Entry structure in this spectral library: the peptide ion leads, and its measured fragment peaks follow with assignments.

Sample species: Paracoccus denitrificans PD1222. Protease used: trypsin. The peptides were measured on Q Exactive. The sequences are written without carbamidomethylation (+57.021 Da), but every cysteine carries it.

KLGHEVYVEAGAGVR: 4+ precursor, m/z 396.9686
110.07 23 H immonium
115.09 17
120.08 64
128.08 100
129.07 22
129.10 75
136.08 59 Y immonium
143.12 18
147.11 20
158.09 15 y1-NH3
169.10 20
173.13 32
175.12 96 y1
183.11 16
183.15 28
197.09 20
201.12 37
205.12 21
214.12 66
219.15 46
247.14 18
263.16 19
282.18 16 b3-NH3
318.18 17
331.21 80 y3
402.25 33 y4
409.23 59
428.26 18
459.27 54 y5
463.76 18 b8^2
480.26 40
528.28 19 b9^2
530.30 25 y6
546.29 42
577.32 19
578.33 32
593.34 27
693.36 25
694.37 26
827.45 24 b7
Posterior probability: 99%